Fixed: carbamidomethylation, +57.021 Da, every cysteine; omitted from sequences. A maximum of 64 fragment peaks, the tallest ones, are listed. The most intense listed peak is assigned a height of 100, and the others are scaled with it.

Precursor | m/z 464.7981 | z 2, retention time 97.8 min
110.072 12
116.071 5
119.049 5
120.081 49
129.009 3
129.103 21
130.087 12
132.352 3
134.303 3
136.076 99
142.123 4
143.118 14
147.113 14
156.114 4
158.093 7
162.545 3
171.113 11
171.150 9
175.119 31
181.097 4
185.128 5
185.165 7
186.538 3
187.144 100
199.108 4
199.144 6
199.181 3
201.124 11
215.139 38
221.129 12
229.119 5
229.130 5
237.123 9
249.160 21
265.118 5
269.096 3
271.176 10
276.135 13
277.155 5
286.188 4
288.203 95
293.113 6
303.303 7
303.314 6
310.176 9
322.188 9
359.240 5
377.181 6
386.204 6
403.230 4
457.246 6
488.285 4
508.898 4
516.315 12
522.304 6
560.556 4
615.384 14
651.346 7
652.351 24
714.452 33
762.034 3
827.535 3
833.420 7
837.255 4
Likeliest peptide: TLVVLDIR
Estimated probability: 99%
Modifications: none | Elemental formula: C42H77N11O12 | Theoretical neutral mass: 927.5753 Da | Bonds covered: 7 of 7 | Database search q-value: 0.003 | Protein match: Centrosomal protein of 78 kDa (Cep78, Q6IRU7) | Protein positions: 290-297 | Order not fixed by the main ion series: none
Peak annotations: y1-NH3 158.093, VV-CO internal 171.150, y1 175.119, a2 187.144, VV internal 199.144, LD-CO internal 201.124, b2 215.139, LD internal 229.119, y2-NH3 271.176, y2 288.203, y3-NH3 386.204, y3 403.230, y4 516.315, y5 615.384, y6 714.452, y7 827.535

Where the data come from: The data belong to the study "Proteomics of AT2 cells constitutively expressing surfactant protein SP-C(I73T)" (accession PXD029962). The biological material was derived from Mus musculus. Conditions of this sample: strain: C57BL/6J; material: isolated lung alveolar type 2 cells; genotype: Sftpc I73T knock-in (I73T/CreERT). The digest was prepared with trypsin. MS instrument: Q Exactive HF | fragmentation: HCD.